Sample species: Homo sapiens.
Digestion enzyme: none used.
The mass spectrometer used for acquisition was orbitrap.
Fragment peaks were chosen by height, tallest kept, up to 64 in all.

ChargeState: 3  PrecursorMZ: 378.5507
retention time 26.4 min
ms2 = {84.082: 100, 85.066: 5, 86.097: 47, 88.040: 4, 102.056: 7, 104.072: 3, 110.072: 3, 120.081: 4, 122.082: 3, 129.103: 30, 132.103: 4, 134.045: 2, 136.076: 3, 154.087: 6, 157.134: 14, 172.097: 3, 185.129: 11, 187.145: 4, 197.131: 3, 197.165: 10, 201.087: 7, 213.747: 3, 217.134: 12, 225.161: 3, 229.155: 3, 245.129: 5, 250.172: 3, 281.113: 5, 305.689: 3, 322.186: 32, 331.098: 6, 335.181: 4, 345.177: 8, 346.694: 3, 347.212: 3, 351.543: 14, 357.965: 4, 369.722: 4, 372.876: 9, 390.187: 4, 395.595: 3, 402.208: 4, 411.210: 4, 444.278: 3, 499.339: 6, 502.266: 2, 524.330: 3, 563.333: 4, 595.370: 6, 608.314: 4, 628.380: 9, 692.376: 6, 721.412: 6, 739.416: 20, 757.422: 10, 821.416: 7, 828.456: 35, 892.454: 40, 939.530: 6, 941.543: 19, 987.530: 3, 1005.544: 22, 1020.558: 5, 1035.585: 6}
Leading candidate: KLAEEM[Oxidation]RKL, probability 99%
Intensity explained: 54% | Bond coverage: 6 of 8 | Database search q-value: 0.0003 | From protein: Integrin beta-5 (ITGB5, P18084) | Location: 163-171 | Species: Homo sapiens | Precursor neutral mass: 1132.630 Da
Assignments:
K-NH3 immonium 84.082
L/I immonium 86.097
E immonium 102.056
y1 132.103
b2-NH3 225.161
y5^2 346.694
prec-NH3^3 372.876
y6-H2O^2 402.208
y6^2 411.210
y4-CH4SO 499.339
y4 563.333
y5-CH4SO 628.380
y5 692.376
y6-CH4SO 757.422
y6 821.416
y7-CH4SO 828.456
y7 892.454
y8-CH4SO 941.543
y8-H2O 987.530
y8 1005.544